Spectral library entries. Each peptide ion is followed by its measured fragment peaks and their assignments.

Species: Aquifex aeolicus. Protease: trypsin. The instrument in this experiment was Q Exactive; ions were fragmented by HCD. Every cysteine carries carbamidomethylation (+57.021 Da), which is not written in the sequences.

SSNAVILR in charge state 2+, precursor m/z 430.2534
158.093 (14) <y1-NH3>
175.072 (30) <b2>
175.119 (37) <y1>
186.087 (10) <int(NA)>
199.181 (28)
202.082 (7) <int(SN)>
208.953 (15)
210.950 (9)
226.082 (10)
240.134 (8)
258.145 (16)
271.176 (9) <y2-NH3>
276.155 (20)
284.171 (7)
288.203 (22) <y2>
289.114 (16) <b3>
294.145 (12)
322.187 (8)
327.166 (11)
344.977 (28)
359.029 (12)
360.029 (28)
360.152 (20) <b4>
361.027 (11)
391.182 (33)
401.287 (98) <y3>
407.228 (16)
414.199 (13)
415.037 (12)
500.356 (100) <y4>
504.268 (20)
571.393 (76) <y5>
617.351 (13)
631.317 (24)
668.410 (28) <y6-NH3>
685.436 (93) <y6>
745.413 (8)
755.444 (14) <y7-NH3>
772.467 (10) <y7>
783.439 (13)
Assignment confidence: secure, 99%

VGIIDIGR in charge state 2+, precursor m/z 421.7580
157.097 (11) <b2>
157.133 (3)
158.092 (3) <y1-NH3>
171.113 (6) <int(GI)>
173.129 (8)
175.119 (17) <y1>
183.112 (3)
187.144 (8)
197.128 (3)
199.180 (20) <int(II-CO)>
201.123 (10) <int(ID-CO)>
215.114 (5) <y2-NH3>
215.139 (6)
225.159 (4)
227.175 (5) <int(II)>
229.118 (3) <int(ID)>
232.140 (6) <y2>
242.186 (2) <a3>
244.165 (5)
248.160 (2)
270.181 (16) <b3>
296.197 (4)
328.196 (4) <y3-NH3>
345.224 (68) <y3>
399.225 (4) <int(GIID)>
400.219 (2)
417.245 (10)
443.226 (4) <y4-NH3>
460.251 (74) <y4>
517.314 (3)
530.330 (17)
545.305 (2)
573.335 (100) <y5>
588.310 (6)
630.389 (8)
643.414 (16)
677.334 (2)
686.419 (22) <y6>
730.444 (21)
743.440 (97) <y7>
Assignment confidence: secure, 99%

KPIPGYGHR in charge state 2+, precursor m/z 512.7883
171.113 (4)
175.119 (10) <y1>
183.149 (13) <int(PI-CO)>
204.135 (7)
211.144 (7) <int(PI)>
226.154 (7) <b2>
243.110 (4)
246.865 (2)
249.102 (2)
265.154 (3)
304.203 (9)
304.812 (3)
321.228 (23) <b3-H2O>
339.239 (24) <b3>
343.671 (18) <y6++>
357.250 (4)
481.271 (4)
503.788 (7)
504.279 (10) <parent-NH3++>
504.772 (4)
626.286 (3)
652.273 (4)
669.316 (6) <y6-NH3>
686.337 (100) <y6>
799.422 (16) <y7>
853.420 (4)
896.475 (41) <y8>
Assignment confidence: secure, 99%

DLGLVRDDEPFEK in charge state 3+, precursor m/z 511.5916
156.102 (4)
157.097 (3)
171.113 (4) <int(LG)>
175.119 (3)
183.113 (6)
185.165 (4)
199.107 (3)
201.123 (100) <a2>
217.132 (3) <int(PF-CO)>
229.118 (13) <b2>
240.134 (4)
245.128 (4) <int(PF)>
249.159 (21)
258.144 (10) <a3>
276.155 (7) <y2>
277.154 (9)
286.139 (5) <b3>
343.233 (11)
374.171 (3) <int(EPF)>
410.205 (3)
441.719 (5)
520.276 (12) <y4>
555.326 (4)
567.775 (9) <y9++>
619.323 (8)
624.317 (5) <y10++>
631.298 (3)
643.821 (3) <y11-H2O++>
648.371 (11)
649.323 (3) <y5>
652.827 (77) <y11++>
656.335 (11)
747.439 (23)
757.381 (3)
785.377 (23)
860.522 (3)
1001.499 (6)
1029.499 (11)
1130.551 (3)
1158.542 (12)
Assignment confidence: secure, 99%